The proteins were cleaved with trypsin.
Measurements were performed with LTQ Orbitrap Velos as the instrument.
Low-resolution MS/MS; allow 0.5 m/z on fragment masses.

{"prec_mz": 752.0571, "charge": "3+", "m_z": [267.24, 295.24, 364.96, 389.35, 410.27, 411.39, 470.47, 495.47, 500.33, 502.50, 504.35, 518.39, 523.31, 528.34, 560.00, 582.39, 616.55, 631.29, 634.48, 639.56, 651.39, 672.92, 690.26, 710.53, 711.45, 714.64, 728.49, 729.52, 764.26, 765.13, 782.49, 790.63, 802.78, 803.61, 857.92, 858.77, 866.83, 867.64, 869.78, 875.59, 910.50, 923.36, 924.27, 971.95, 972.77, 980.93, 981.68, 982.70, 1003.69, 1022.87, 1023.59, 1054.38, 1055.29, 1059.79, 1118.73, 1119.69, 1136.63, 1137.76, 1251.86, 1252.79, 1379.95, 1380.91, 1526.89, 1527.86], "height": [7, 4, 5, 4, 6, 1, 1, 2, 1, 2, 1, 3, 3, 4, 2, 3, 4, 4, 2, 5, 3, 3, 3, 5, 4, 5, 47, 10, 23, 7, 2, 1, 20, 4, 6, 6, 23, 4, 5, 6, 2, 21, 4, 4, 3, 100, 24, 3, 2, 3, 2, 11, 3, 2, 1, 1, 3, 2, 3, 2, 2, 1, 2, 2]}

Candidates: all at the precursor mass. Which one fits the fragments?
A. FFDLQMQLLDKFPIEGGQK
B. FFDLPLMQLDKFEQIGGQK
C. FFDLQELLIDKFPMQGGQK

Option A: FFDLQMQLLDKFPIEGGQK. Matches (b and y ions) = 30 for A, 9 for B and 13 for C.

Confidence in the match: confident, 99%
Marked peaks: a2 (267.24), b2 (295.24), y7(2+) (364.96), y4 (389.35), b3 (410.27), b3 isotope (411.39), y9(2+) (502.50), y5 (518.39), b4 (523.31), y11(2+) (616.55), y6 (631.29), b5 (651.39), y12(2+) (672.92), y7-H2O (710.53), y7 (728.49), y7 isotope (729.52), b12(2+) (764.26), b6 (782.49), y14(2+) (802.78), y15(2+) (866.83), y8 (875.59), b7 (910.50), y16(2+) (923.36), y17(2+) (980.93), y9 (1003.69), b8 (1023.59), y18(2+) (1054.38), b9 (1136.63), b9 isotope (1137.76), b10 (1251.86), b10 isotope (1252.79), b12 (1526.89), b12 isotope (1527.86)